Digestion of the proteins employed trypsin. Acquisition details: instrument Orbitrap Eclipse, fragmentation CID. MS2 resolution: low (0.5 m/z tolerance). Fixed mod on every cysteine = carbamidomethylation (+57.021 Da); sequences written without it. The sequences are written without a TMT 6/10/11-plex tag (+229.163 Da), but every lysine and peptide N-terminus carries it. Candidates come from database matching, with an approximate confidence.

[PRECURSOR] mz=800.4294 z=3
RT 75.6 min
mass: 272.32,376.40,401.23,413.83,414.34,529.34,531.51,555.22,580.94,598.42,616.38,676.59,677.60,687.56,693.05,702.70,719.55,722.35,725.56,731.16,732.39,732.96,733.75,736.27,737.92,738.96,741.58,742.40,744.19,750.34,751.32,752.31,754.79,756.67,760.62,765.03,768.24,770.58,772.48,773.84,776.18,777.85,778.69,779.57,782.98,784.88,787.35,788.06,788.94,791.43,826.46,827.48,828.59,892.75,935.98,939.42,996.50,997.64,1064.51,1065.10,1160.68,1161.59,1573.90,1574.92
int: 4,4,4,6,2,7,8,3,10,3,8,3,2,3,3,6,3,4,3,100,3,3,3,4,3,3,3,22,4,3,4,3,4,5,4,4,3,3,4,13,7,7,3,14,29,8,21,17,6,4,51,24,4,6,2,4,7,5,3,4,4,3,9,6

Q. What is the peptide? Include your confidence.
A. LSVFQQEVDQGLPLSQEPR, near certain, 99%

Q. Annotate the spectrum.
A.
272.32,y2
401.23,y3
616.38,y5
826.46,y7
413.83,y7++
939.42,y8
996.50,y9
676.59,b4
531.51,b7++
1160.68,b8
580.94,b8++
731.16,b11++
1573.90,b12
892.75,b14++
1064.51,b17++
598.42,y5-H2O
787.35,b12++ or b5-NH3
827.48,y7 iso1
997.64,y9 iso1
1161.59,b8 iso1
1574.92,b12 iso1

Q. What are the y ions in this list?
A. y2, y3, y5, y7, y8 and y9.